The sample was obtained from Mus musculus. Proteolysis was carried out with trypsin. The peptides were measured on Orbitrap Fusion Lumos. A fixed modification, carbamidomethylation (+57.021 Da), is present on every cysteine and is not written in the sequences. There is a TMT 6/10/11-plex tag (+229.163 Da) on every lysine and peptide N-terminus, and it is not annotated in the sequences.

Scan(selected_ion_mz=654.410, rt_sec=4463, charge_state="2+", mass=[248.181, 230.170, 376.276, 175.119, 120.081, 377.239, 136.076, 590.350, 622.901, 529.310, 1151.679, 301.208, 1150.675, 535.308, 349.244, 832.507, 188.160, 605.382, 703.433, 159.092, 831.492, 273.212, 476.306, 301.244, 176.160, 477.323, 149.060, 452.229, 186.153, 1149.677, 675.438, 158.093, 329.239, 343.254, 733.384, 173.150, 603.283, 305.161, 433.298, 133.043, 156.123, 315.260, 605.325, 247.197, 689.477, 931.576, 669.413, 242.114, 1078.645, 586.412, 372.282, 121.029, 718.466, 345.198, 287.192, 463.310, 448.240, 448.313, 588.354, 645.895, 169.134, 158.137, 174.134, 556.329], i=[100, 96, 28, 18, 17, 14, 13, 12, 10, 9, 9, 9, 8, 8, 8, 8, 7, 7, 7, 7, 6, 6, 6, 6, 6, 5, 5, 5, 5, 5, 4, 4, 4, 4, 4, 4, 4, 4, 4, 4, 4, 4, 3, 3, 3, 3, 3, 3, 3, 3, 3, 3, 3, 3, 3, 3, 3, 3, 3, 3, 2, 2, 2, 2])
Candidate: FVNIQTK 0.99
Modified residues: only the fixed ones
Elemental formula: C55[13C]8H104N12[15N]2O15
Monoisotopic mass: 1306.8015 Da
Bond coverage: 6 of 6
Protein match: GRB2-associated and regulator of MAPK protein (Garem1, Q3UFT3)
Location: 273-279
Organism: Mus musculus
Observed mass: 1306.805 Da
Assignments: 376.276: y1 +K | 477.323: y2 +T | 605.382: y3 +Q | 718.466: y4 +I | 832.507: y5 +N | 931.576: y6 +V | 377.239: b1 +F | 476.306: b2 +V | 590.350: b3 +N | 703.433: b4 +I | 831.492: b5 +Q | 588.354: y3-NH3 | 349.244: a1 | 448.313: a2 | 675.438: a4 | 645.895: precursor-NH3(2+) | 120.081: imm. F | 230.170: tag ion